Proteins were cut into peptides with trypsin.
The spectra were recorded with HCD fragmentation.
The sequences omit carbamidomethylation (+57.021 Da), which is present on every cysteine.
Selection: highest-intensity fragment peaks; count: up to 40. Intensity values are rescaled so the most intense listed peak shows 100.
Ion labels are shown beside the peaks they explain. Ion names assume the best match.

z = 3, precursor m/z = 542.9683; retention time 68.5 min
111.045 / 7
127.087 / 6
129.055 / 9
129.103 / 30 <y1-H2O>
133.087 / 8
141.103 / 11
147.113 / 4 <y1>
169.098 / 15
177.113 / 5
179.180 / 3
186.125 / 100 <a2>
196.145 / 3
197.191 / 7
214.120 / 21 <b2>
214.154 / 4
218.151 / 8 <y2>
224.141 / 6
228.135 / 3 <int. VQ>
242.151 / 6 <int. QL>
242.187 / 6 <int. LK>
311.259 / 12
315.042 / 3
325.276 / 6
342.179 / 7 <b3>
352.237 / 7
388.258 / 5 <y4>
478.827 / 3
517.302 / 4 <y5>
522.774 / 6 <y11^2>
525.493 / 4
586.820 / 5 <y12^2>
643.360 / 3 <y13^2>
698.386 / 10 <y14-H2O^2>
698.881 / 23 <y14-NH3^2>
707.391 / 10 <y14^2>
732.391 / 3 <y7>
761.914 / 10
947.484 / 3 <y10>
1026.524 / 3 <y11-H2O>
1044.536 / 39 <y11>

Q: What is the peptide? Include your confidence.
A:
- NVQLKPGGTSQEGIAK 99%

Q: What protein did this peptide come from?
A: Sterile alpha motif domain-containing protein 15 (SAMD15, Q9P1V8), residues 74 to 89.

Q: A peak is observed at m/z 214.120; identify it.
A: m/z 214.120 is labelled b2, which refers to the first 2 residues (NV), charge 1+.